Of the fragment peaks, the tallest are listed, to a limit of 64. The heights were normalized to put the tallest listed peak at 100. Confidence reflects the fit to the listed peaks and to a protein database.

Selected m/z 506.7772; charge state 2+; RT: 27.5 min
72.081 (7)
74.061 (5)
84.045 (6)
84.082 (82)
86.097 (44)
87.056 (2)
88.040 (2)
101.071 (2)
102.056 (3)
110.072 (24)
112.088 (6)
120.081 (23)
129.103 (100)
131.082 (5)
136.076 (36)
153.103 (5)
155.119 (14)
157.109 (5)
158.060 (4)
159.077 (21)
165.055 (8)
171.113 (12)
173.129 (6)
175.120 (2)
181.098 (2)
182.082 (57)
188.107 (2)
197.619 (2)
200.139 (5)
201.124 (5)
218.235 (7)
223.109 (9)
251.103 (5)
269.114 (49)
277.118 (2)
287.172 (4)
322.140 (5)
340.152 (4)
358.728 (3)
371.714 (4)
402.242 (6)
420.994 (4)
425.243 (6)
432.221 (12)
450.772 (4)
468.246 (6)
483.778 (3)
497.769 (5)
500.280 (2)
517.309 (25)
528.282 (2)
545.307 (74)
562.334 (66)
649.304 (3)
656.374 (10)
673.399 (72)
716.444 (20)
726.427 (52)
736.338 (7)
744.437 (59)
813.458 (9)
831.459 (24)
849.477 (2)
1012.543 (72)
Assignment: RTSSLKASY
Chance of being right: 0.99
Chemical formula: C43H73N13O15
Calculated monoisotopic mass: 1011.5349 Da
Intensity explained: 67%
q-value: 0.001
Protein match: Inhibitor of growth protein 3 (ING3, Q9NXR8)
Fragment matches: 74.06 T immonium | 84.08 K-NH3 immonium | 86.10 L/I immonium | 112.09 R-NH3 immonium | 131.08 internal-AS-CO | 136.08 Y immonium | 159.08 internal-AS | 173.13 internal-SL-CO | 182.08 y1+ | 200.14 internal-KA | 201.12 internal-SL | 251.10 y2-H2O+ | 269.11 y2+ | 287.17 internal-KAS | 322.14 y3-H2O+ | 340.15 y3+ | 432.22 b4+ | 468.25 y4+ | 497.77 parent-H2O++ | 517.31 a5+ | 528.28 b5-NH3+ | 545.31 b5+ | 656.37 b6-NH3+ | 673.40 b6+ | 716.44 a7+ | 726.43 b7-H2O+ | 744.44 b7+ | 813.46 b8-H2O+ | 1012.54 parent+

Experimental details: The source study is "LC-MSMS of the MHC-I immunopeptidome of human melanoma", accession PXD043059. Species sampled: Homo sapiens. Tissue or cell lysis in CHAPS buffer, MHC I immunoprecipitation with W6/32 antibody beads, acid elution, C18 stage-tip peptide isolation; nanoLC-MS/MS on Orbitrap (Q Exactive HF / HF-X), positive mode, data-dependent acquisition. Sample details: extract: MHC class I immunoprecipitated peptides. No protease was used to prepare these peptides.